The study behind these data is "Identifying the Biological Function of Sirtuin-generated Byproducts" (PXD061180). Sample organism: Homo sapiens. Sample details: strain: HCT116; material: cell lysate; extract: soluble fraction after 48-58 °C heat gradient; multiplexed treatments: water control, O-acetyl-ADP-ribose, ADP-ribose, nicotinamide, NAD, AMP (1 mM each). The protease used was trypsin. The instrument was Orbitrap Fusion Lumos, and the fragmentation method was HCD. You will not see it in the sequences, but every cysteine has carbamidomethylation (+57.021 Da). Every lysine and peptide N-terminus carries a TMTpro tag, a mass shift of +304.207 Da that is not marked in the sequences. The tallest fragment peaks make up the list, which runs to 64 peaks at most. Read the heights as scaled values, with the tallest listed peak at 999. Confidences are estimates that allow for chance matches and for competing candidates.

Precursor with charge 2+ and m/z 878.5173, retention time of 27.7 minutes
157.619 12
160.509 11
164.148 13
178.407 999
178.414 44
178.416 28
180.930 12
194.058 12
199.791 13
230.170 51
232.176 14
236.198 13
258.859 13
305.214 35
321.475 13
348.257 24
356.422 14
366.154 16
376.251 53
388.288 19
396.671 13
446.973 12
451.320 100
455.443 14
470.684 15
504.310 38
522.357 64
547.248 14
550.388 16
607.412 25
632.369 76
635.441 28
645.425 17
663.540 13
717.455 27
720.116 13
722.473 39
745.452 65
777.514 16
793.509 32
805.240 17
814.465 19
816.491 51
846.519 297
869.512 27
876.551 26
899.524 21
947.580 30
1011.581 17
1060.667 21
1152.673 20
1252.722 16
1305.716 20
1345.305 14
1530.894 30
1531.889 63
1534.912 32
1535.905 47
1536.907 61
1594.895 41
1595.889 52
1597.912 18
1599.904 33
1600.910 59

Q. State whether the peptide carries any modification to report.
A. Yes, the peptide has oxidation on M7.

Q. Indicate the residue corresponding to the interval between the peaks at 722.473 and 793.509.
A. Observed difference: 71.036. Matching residue: alanine (A). Residue mass: 71.037.

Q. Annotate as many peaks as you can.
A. 451.320 (y1), 522.357 (y2), 635.441 (y3), 722.473 (y4), 793.509 (y5), 1011.581 (y7), 1252.722 (y10), 376.251 (b1), 504.310 (b2), 632.369 (b4), 745.452 (b5), 816.491 (b6), 1305.716 (b11), 876.551 (y6-CH4SO), 947.580 (y7-CH4SO), 1060.667 (y8-CH4SO), 899.524 (b7-CH4SO), 348.257 (a1), 717.455 (a5), 846.519 (parent-CH4SO^2), 869.512 (parent-H2O^2), 305.214 (whole tag)

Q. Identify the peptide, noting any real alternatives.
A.
1) AQGAIAM[Oxidation]ASIAK, very high, 99%

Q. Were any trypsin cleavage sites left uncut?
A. Count: 0.